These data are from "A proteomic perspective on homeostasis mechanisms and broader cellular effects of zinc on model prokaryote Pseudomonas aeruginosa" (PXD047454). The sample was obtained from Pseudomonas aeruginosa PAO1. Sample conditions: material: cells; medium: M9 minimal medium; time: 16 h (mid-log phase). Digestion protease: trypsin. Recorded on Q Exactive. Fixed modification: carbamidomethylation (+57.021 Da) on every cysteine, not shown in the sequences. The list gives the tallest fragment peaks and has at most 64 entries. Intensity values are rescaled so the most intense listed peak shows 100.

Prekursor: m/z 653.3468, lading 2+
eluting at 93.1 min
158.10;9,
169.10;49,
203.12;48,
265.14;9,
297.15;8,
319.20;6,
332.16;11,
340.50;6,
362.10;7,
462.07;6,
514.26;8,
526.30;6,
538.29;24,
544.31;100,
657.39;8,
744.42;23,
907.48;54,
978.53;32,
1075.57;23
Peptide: MVPAYSLPQATK
Estimated probability: 99%
Chemical formula: C59H96N14O17S
Monoisotopic mass: 1304.6799 Da
Mass error: -0.6 ppm
Matched intensity: 90%
Protein: Long-chain-fatty-acid--CoA ligase (fadD1, Q9HYU4)
Measured neutral mass: 1304.679 Da
Ions assigned:
y3 319.20
y5 544.31
y6 657.39
y7 744.42
y8 907.48
y9 978.53
y10 1075.57
y10^2 538.29
y5-H2O 526.30
a2 203.12
PA internal 169.10
PQA internal 297.15
PAY internal 332.16